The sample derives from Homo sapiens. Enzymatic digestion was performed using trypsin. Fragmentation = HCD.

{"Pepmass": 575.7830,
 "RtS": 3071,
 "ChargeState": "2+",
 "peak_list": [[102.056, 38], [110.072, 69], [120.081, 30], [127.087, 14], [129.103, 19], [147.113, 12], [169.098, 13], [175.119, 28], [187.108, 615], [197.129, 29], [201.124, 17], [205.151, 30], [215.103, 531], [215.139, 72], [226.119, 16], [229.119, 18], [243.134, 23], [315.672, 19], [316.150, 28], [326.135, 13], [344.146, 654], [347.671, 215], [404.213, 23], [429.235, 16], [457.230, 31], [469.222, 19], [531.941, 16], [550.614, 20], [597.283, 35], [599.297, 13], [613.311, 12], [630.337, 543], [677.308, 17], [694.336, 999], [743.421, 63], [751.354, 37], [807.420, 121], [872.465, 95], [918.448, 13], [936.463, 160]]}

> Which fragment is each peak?
175.119 -> y1; 469.222 -> y3; 597.283 -> y4; 694.336 -> y5; 347.671 -> y5++; 807.420 -> y6; 404.213 -> y6++; 936.463 -> y7; 215.103 -> b2; 344.146 -> b3; 457.230 -> b4; 630.337 -> y5-CH4SO; 677.308 -> y5-NH3; 315.672 -> y5-CH4SO++; 743.421 -> y6-CH4SO; 872.465 -> y7-CH4SO; 918.448 -> y7-H2O; 326.135 -> b3-H2O; 187.108 -> a2; 316.150 -> a3; 429.235 -> a4; 201.124 -> int(VE-CO); 215.139 -> int(EI-CO); 226.119 -> int(PQ); 229.119 -> int(VE); 243.134 -> int(EI); 102.056 -> E immonium; 120.081 -> F immonium

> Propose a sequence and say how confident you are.
DVEIPQFM(+15.99)R (confident)

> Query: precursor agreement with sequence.
Taking 575.7817 as the calculated m/z, the error equals +2.3 ppm.

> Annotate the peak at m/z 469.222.
At m/z 469.222 the ion is y3, which denotes the last 3 residues (FMR), charge 1+.

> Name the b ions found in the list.
b2, b3 and b4.